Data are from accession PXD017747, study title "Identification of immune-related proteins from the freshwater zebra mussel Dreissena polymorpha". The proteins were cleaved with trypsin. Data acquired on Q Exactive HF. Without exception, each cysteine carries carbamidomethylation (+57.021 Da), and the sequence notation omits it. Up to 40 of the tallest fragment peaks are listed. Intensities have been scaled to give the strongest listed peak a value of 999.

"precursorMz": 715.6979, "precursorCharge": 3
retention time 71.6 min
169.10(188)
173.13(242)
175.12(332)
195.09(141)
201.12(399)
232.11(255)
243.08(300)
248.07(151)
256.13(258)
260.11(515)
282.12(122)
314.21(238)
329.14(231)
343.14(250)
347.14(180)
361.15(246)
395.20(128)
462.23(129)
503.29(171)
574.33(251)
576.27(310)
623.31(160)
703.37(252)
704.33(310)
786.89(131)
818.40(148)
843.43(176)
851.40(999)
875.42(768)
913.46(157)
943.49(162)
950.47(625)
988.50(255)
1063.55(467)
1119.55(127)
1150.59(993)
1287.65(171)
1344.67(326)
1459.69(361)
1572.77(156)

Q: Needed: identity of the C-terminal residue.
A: R, that is, arginine.

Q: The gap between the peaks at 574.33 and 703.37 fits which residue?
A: The separation is 129.04, consistent with glutamate (E) at residue mass 129.04.

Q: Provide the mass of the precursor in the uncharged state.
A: 2144.072 Da, found by subtracting 1.00728 from the m/z and multiplying the difference by 3.

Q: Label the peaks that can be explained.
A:
- 875.42: y8
- 175.12: y1
- 988.50: y9
- 703.37: y6
- 574.33: y5
- 329.14: b3
- 503.29: y4
- 913.46: b8
- 818.40: y7
- 1119.55: y10

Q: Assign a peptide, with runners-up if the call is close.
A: VNDVEIKDIMIGDEASQLR - near certain, 99%